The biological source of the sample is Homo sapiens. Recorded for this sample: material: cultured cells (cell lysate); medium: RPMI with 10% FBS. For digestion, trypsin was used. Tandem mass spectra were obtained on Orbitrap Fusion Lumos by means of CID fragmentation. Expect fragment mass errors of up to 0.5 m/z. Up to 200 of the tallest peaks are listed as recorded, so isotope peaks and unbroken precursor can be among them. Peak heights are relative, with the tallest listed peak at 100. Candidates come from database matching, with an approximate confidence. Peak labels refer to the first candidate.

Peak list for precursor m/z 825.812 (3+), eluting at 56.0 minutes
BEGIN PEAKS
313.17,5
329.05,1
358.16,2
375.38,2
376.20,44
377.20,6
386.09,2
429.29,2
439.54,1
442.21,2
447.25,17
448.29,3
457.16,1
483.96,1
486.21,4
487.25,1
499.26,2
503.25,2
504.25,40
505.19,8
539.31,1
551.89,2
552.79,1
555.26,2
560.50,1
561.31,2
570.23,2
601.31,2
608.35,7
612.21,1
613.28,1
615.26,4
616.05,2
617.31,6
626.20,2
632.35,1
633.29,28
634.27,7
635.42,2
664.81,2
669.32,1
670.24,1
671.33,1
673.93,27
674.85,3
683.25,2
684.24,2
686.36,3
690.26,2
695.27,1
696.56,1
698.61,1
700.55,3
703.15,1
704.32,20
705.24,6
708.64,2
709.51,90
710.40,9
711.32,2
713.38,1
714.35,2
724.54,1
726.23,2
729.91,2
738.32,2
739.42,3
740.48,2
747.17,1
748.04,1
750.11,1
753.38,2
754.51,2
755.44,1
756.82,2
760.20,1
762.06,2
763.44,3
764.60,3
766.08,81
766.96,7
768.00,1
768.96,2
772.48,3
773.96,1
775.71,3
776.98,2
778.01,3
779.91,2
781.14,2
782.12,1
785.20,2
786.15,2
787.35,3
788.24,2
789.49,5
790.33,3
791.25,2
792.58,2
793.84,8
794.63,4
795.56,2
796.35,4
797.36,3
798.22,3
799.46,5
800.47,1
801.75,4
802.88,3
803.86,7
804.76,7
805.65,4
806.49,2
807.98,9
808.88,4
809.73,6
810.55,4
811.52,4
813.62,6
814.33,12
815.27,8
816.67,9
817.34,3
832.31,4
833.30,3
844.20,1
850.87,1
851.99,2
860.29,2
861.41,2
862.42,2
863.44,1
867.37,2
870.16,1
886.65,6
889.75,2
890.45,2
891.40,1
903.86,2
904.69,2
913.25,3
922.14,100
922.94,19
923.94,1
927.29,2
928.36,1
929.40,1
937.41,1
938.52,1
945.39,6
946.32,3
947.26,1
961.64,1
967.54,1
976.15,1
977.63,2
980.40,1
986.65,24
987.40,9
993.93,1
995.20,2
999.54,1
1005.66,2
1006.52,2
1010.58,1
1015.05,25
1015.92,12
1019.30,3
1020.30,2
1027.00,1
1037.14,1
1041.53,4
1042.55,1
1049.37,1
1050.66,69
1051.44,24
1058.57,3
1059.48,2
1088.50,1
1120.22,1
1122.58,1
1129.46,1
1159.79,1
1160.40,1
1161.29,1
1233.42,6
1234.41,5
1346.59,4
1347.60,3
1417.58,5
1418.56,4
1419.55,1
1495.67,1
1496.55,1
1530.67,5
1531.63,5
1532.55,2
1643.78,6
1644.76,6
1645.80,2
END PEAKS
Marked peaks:
  376.20 y1 +K[TMT6plex]
  447.25 y2 +A
  504.25 y3 +G
  633.29 y4 +E
  704.32 y5 +A
  832.31 y6 +Q
  945.39 y7 +L
  1058.57 y8 +L
  690.26 b5
  617.31 b10++
  1346.59 b11 +L
  673.93 b11++
  709.51 b12++ +A
  766.08 b13++ +L
  1643.78 b14 +L
  922.14 b16++ +QA
  986.65 b17++ +E
  1015.05 b18++ +G
  1050.66 b19++ +A
  486.21 y3-H2O
  615.26 y4-H2O
  686.36 y5-H2O
  814.33 y6-H2O
  377.20 y1 iso1
  448.29 y2 iso1
  487.25 y3-H2O iso1
  505.19 y3 iso1
  634.27 y4 iso1
  705.24 y5 iso1
  815.27 y6-H2O iso1
  946.32 y7 iso1
  1347.60 b11 iso1
  1644.76 b14 iso1
Best candidate: [TMT6plex]-QSSSASLETLLALLQAEGAK[TMT6plex] (confident)
Modifications: a TMT 6/10/11-plex tag on the N-terminus and a TMT 6/10/11-plex tag on K20
Monoisotopic mass: 2474.3998 Da
Cleavages seen: 11 of 19
Protein match: Vacuolar protein sorting-associated protein 37B (VPS37B, Q9H9H4)
Residues: 97-116
Organism: Homo sapiens